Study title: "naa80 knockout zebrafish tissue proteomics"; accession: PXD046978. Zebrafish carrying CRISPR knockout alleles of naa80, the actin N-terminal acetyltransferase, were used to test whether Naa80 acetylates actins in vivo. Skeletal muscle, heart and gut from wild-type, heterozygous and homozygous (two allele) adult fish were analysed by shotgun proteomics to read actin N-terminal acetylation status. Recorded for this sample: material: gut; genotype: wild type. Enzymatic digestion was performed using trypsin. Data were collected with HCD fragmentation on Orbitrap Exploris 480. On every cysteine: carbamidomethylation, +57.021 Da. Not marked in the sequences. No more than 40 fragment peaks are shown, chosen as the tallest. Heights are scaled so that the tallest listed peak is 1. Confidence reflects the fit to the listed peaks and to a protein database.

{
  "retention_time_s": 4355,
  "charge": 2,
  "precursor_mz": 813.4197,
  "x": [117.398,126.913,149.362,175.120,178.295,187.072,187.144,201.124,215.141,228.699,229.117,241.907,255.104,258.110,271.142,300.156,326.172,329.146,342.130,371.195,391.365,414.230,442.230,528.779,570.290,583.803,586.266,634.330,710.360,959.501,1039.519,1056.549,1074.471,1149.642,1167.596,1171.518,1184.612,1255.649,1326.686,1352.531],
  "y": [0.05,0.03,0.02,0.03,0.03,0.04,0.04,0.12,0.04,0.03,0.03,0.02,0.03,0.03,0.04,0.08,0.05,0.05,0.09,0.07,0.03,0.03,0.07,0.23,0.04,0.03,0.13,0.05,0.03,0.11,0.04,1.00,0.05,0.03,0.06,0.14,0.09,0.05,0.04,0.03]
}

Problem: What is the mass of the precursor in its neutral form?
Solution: It comes to 1624.825 Da, via (m/z − 1.00728) × 2.

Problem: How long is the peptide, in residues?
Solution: A total of 16 residues.

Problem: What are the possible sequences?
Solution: GEIAAQPPVEGSFAPR - 0.99

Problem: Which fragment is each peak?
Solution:
- y1, 175.120
- b2, 187.072
- internal-VE-CO, 201.124
- internal-VE, 229.117
- internal-AAQ, 271.142
- b3, 300.156
- internal-PVE, 326.172
- b4, 371.195
- b5, 442.230
- y10 2+, 528.779
- b6, 570.290
- y11-H2O 2+, 583.803
- y6, 634.330
- y9, 959.501
- y10-NH3, 1039.519
- y10, 1056.549
- y11-NH3, 1167.596
- y11, 1184.612
- y12, 1255.649
- y13, 1326.686

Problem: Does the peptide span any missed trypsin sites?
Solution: No missed cleavages.

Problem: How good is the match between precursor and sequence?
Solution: The calculated value is m/z 813.4177, and the resulting error is +2.4 ppm.

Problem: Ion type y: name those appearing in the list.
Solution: y1, y6, y9, y10, y11, y12 and y13.

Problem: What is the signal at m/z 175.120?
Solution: The signal at m/z 175.120 is annotated y1: the last residue (R), charge 1+.